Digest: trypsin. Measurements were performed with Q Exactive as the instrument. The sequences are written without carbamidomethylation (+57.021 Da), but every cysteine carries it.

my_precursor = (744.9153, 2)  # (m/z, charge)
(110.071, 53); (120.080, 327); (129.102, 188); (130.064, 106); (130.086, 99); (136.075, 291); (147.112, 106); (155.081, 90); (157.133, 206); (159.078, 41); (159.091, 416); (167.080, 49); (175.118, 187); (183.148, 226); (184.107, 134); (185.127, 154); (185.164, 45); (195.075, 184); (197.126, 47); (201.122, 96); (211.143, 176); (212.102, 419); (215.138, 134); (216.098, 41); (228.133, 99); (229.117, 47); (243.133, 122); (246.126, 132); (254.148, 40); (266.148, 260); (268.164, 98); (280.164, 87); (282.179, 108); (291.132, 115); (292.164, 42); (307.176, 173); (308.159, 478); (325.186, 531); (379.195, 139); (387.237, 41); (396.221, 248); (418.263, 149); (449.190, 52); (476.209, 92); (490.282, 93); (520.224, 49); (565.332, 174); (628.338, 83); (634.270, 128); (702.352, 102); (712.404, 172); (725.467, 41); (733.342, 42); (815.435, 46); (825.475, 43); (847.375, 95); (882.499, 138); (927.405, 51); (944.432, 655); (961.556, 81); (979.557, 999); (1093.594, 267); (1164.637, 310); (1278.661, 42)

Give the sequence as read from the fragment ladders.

The uncharged mass of the precursor at m/z 744.9153 (2+) is 1487.816 Da.

Here is the y series, read from the C-terminus and starting from water plus a proton (19.018):
y1 147.112: +128.094 = K
y(n) 418.263: +271.151 = a gap of unknown composition
y(n) 565.332: +147.069 = F
y(n) 712.404: +147.072 = F
y(n) 825.475: +113.071 = L/I
y(n) 882.499: +57.024 = G
y(n) 979.557: +97.058 = P
y(n) 1093.594: +114.037 = N
y(n) 1164.637: +71.043 = A
MH+ - last y ion: 324.19 = a gap of unknown composition

b ladder from the N-terminus, baseline proton = 1.007:
b2 212.102: +211.095 = a mass that would fit N + P
b3 325.186: +113.084 = L/I
b4 396.221: +71.035 = A

Reading, N- to C-terminus: (211.095 Da)LANPGLFF(271.151 Da)K (unresolved stretches are given as masses). L is written for L/I.

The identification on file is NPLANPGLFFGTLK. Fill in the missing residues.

211.095: NP, 211.096 by calculation
271.151: GTL, 271.153 by calculation
Whole peptide: calculated 1487.814 Da, measured 1487.816.

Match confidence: 99%
Assigned peaks: Imm-F = 120.08 | y1-H2O = 129.10 | y1-NH3 = 130.09 | y1 = 147.11 | internal-PG = 155.08 | internal-LA-CO = 157.13 | internal-PL-CO = 183.15 | a2 = 184.11 | internal-LA = 185.13 | b2-NH3 = 195.08 | internal-TL-H2O = 197.13 | internal-PL = 211.14 | b2 = 212.10 | internal-TL = 215.14 | internal-PGL = 268.16 | internal-PLA = 282.18 | b3-H2O = 307.18 | b3-NH3 = 308.16 | b3 = 325.19 | b4-NH3 = 379.20 | b4 = 396.22 | y4 = 418.26 | y9++ = 490.28 | y5 = 565.33 | y6 = 712.40 | y7 = 825.48 | y8 = 882.50 | y9-H2O = 961.56 | y9 = 979.56 | y10 = 1093.59 | y11 = 1164.64